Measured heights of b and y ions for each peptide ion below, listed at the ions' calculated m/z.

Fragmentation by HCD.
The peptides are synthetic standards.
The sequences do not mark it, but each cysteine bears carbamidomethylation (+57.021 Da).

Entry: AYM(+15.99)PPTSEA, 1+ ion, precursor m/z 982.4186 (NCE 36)
| 601.283 | 100 | "y(6)"
| 504.230 | 33 | "y(5)"
| 407.177 | 3 | "y(4)"
| 382.143 | 5 | "b(3)"
| 306.130 | 6 | "y(3)"
| 235.108 | 10 | "b(2)"
| 219.098 | 2 | "y(2)"

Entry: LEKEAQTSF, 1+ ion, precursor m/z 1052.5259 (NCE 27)
| 939.442 | 10 | "y(8)"
| 887.447 | 57 | "b(8)"
| 810.399 | 69 | "y(7)"
| 800.415 | 80 | "b(7)"
| 699.367 | 100 | "b(6)"
| 571.309 | 72 | "b(5)"
| 500.271 | 71 | "b(4)"
| 371.229 | 22 | "b(3)"
| 354.166 | 5 | "y(3)"

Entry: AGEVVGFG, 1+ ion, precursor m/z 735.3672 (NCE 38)
| 660.335 | 1 | "b(7)"
| 513.267 | 5 | "b(6)"
| 456.245 | 6 | "b(5)"
| 379.198 | 6 | "y(4)"
| 357.177 | 76 | "b(4)"
| 280.129 | 11 | "y(3)"
| 258.108 | 100 | "b(3)"
| 223.108 | 25 | "y(2)"
| 129.066 | 17 | "b(2)"

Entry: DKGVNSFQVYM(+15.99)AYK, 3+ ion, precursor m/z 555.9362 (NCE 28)
| 1065.507 | 3 | "y(8)"
| 975.489 | 6 | "b(9)"
| 918.439 | 64 | "y(7)"
| 876.421 | 31 | "b(8)"
| 790.380 | 94 | "y(6)"
| 748.362 | 30 | "b(7)"
| 711.840 | 2 | "y(12)(2+)"
| 691.312 | 100 | "y(5)"
| 643.298 | 4 | "b(11)(2+)"
| 601.294 | 85 | "b(6)"
| 528.249 | 19 | "y(4)"
| 514.262 | 17 | "b(5)"
| 488.248 | 4 | "b(9)(2+)"
| 459.723 | 6 | "y(7)(2+)"
| 438.714 | 10 | "b(8)(2+)"
| 400.219 | 19 | "b(4)"
| 395.694 | 13 | "y(6)(2+)"
| 381.213 | 15 | "y(3)"
| 374.685 | 8 | "b(7)(2+)"
| 346.160 | 16 | "y(5)(2+)"
| 310.176 | 11 | "y(2)"
| 301.151 | 8 | "b(3)"
| 244.129 | 6 | "b(2)"
| 147.113 | 17 | "y(1)"

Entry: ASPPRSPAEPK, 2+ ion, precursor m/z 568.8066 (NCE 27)
| 978.537 | 8 | "y(9)"
| 893.448 | 100 | "b(9)"
| 881.484 | 6 | "y(8)"
| 764.405 | 6 | "b(8)"
| 533.288 | 8 | "y(10)(2+)"
| 509.283 | 1 | "b(5)"
| 495.754 | 1 | "b(10)(2+)"
| 489.772 | 81 | "y(9)(2+)"
| 447.227 | 2 | "b(9)(2+)"
| 244.166 | 87 | "y(2)"
| 159.076 | 3 | "b(2)"
| 147.113 | 2 | "y(1)"

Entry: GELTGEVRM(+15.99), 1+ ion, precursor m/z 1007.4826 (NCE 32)
| 842.437 | 100 | "b(8)"
| 821.419 | 29 | "y(7)"
| 686.336 | 43 | "b(7)"
| 587.267 | 50 | "b(6)"
| 421.223 | 45 | "y(3)"
| 401.203 | 33 | "b(4)"
| 322.154 | 7 | "y(2)"
| 300.155 | 14 | "b(3)"
| 187.071 | 10 | "b(2)"
| 166.053 | 10 | "y(1)"

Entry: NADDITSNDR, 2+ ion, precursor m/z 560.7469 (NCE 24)
| 1006.444 | 4 | "y(9)"
| 935.406 | 90 | "y(8)"
| 820.380 | 36 | "y(7)"
| 705.353 | 24 | "y(6)"
| 630.273 | 5 | "b(6)"
| 592.269 | 100 | "y(5)"
| 529.225 | 18 | "b(5)"
| 503.725 | 6 | "y(9)(2+)"
| 491.221 | 28 | "y(4)"
| 416.141 | 30 | "b(4)"
| 404.189 | 6 | "y(3)"
| 301.114 | 9 | "b(3)"
| 290.146 | 3 | "y(2)"
| 186.087 | 48 | "b(2)"
| 175.119 | 3 | "y(1)"